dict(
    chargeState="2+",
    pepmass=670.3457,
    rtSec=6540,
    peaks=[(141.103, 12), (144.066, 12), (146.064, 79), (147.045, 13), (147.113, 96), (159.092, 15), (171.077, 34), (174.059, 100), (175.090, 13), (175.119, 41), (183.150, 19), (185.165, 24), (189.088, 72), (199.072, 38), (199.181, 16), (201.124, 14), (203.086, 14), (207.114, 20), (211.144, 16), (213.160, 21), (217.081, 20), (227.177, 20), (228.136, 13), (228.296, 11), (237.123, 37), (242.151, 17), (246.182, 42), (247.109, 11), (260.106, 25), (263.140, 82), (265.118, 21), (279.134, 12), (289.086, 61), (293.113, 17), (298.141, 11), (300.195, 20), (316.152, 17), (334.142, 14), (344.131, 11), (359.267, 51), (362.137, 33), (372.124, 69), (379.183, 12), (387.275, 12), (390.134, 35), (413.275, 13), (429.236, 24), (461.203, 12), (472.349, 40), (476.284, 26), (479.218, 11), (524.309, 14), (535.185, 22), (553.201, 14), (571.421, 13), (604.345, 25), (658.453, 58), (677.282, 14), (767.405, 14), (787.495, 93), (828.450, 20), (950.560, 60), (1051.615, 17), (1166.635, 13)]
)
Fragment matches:
147.113	y1 +K
246.182	y2 +V
359.267	y3 +L
472.349	y4 +I
571.421	y5 +V
658.453	y6 +S
787.495	y7 +E
950.560	y8 +Y
1051.615	y9 +T
1166.635	y10 +D
174.059	b1 +(+42.01)-M
289.086	b2 +D
390.134	b3 +T
553.201	b4 +Y
372.124	b3-18
535.185	b4-18
146.064	a1
362.137	a3
185.165	int VI-28
189.088	int DT-28
199.072	int DT-18
199.181	int IL-28
213.160	int VI
217.081	int DT
227.177	int IL
237.123	int TY-28
247.109	int TY-18
265.118	int TY
293.113	int YE
298.141	int ESV-18
300.195	int SVI
316.152	int ESV
413.275	int SVIL
429.236	int ESVI
479.218	int YESV
Ranked matches:
  (+42.01)-MDTYESVILVK 99%
Theoretical neutral mass: 1338.6741 Da
Explained intensity: 70%
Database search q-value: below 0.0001
Protein: NECAP PHear domain-containing protein (A0A8R2LX44)
Protein positions: 1-11
Species: Bombyx mori
Measured neutral mass: 1338.677 Da
Stretches of unproven order: none

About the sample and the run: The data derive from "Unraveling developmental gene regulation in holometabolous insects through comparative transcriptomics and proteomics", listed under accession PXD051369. Sample: Bombyx mori. Recorded for this sample: material: whole animal; time: pupa, day 3 post-pupation; stage: pupa. Digested with trypsin. The fragmentation method was HCD, and the measurements were made on Orbitrap Exploris 480.